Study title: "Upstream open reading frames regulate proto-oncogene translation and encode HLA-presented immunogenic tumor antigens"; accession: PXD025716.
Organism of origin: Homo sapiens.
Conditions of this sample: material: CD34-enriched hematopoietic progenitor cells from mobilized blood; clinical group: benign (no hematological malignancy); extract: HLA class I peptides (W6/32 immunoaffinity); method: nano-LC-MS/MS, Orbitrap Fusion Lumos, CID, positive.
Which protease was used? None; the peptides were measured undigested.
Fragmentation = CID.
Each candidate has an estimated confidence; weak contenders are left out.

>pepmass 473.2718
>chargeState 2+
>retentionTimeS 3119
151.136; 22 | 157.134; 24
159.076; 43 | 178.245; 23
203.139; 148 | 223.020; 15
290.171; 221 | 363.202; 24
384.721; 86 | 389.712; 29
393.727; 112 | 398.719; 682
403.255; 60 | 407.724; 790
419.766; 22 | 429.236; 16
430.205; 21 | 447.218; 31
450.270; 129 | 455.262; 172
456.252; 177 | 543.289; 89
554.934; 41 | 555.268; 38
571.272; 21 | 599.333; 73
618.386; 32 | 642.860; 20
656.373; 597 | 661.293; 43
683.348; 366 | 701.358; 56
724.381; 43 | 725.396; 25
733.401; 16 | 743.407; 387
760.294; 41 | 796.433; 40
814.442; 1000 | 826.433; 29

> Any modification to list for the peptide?
None.

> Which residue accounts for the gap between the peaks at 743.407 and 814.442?
Peak-to-peak difference 71.035; matches alanine (A), residue mass 71.037.

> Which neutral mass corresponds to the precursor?
944.529 Da, the result of (m/z minus 1.00728) times 2.

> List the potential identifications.
ARSDLLSAI [98%]

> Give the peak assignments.
- y_2, 203.139
- y_3, 290.171
- y_4, 403.255
- b_4, 430.205
- b_5, 543.289
- b_6, 656.373
- b_7, 743.407
- b_8, 814.442
- b_8++, 407.724
- y_8-NH3++, 429.236
- b_7-H2O, 725.396
- b_7-H2O++, 363.202
- b_8-H2O, 796.433
- b_8-H2O++, 398.719
- internal SA, 159.076

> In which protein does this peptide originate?
Actin-binding protein WASF2 (WASF2, Q9Y6W5), residues 436 to 444.